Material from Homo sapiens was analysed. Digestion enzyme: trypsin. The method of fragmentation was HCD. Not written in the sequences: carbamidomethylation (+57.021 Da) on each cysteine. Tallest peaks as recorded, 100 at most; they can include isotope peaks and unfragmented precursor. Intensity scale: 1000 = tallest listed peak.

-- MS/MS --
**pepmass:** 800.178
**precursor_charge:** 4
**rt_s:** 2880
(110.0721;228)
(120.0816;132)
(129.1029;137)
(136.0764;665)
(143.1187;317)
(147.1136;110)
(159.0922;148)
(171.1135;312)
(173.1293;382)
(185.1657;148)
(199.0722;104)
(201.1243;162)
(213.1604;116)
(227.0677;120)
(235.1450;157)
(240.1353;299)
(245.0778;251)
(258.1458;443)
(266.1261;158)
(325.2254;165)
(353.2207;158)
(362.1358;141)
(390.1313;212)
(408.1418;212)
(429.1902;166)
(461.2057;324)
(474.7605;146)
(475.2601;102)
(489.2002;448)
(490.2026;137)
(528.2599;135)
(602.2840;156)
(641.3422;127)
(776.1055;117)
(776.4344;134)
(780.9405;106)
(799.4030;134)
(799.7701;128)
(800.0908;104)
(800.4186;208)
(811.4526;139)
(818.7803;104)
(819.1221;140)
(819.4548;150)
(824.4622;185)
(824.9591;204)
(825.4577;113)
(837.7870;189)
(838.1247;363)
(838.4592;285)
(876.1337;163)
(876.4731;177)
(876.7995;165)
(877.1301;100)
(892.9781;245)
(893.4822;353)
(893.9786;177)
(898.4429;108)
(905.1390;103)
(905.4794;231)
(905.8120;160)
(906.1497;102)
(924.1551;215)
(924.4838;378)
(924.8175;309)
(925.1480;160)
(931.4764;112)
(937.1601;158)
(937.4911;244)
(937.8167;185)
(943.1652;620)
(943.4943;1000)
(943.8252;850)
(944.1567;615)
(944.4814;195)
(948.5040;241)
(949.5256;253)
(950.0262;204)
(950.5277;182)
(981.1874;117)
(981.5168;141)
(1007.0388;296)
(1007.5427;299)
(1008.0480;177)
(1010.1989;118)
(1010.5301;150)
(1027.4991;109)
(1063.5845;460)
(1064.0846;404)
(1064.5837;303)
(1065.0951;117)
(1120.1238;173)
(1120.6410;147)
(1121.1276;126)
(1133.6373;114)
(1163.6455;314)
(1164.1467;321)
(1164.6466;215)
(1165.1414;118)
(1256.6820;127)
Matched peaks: 811.4526 [y6], 948.5040 [y7], 474.7605 [y7²⁺], 1133.6373 [y9], 780.9405 [y14²⁺], 824.4622 [y15²⁺], 892.9781 [y16²⁺], 949.5256 [y17²⁺], 1007.0388 [y18²⁺], 1063.5845 [y19²⁺], 1120.1238 [y20²⁺], 1163.6455 [y21²⁺], 776.1055 [y21³⁺], 818.7803 [y23³⁺], 837.7870 [y24³⁺], 876.1337 [y25³⁺], 905.1390 [y26³⁺], 924.1551 [y27³⁺], 943.1652 [y28³⁺], 171.1135 [b2], 258.1458 [b3], 931.4764 [y7-NH3], 240.1353 [b3-H2O], 353.2207 [b4-H2O], 143.1187 [a2], 173.1293 [internal LS-CO], 201.1243 [internal LS], 110.0721 [immonium H], 120.0816 [immonium F], 136.0764 [immonium Y], 475.2601 [y7²⁺ M+1], 776.4344 [y21³⁺ M+1], 819.1221 [y23³⁺ M+1], 819.4548 [y23³⁺ M+2], 824.9591 [y15²⁺ M+1], 825.4577 [y15²⁺ M+2], 838.1247 [y24³⁺ M+1], 838.4592 [y24³⁺ M+2], 876.4731 [y25³⁺ M+1], 893.4822 [y16²⁺ M+1], 893.9786 [y16²⁺ M+2], 905.4794 [y26³⁺ M+1], 905.8120 [y26³⁺ M+2], 906.1497 [y26³⁺ M+3], 924.4838 [y27³⁺ M+1], 924.8175 [y27³⁺ M+2], 925.1480 [y27³⁺ M+3], 943.4943 [y28³⁺ M+1], 943.8252 [y28³⁺ M+2], 944.1567 [y28³⁺ M+3], 950.0262 [y17²⁺ M+1], 950.5277 [y17²⁺ M+2], 1007.5427 [y18²⁺ M+1], 1008.0480 [y18²⁺ M+2], 1064.0846 [y19²⁺ M+1], 1064.5837 [y19²⁺ M+2], 1164.1467 [y21²⁺ M+1], 1164.6466 [y21²⁺ M+2], 1165.1414 [y21²⁺ M+3]
Best match: GLSLGGSDGGASILDLHSGALSVGKHFVNLYR (confidence 0.99)
Molecular formula: C141H225N41O44; Cleavages seen: 19 of 31; Source protein: 2-oxoglutarate and iron-dependent oxygenase domain-containing protein 3 (OGFOD3, Q6PK18); Residues: 132-163; Protein's organism: Homo sapiens; Neutral mass: 3196.683 Da; Order not fixed by the main ion series: G1-L2, G10-A11, G19-V23, G24-K25, F27-R32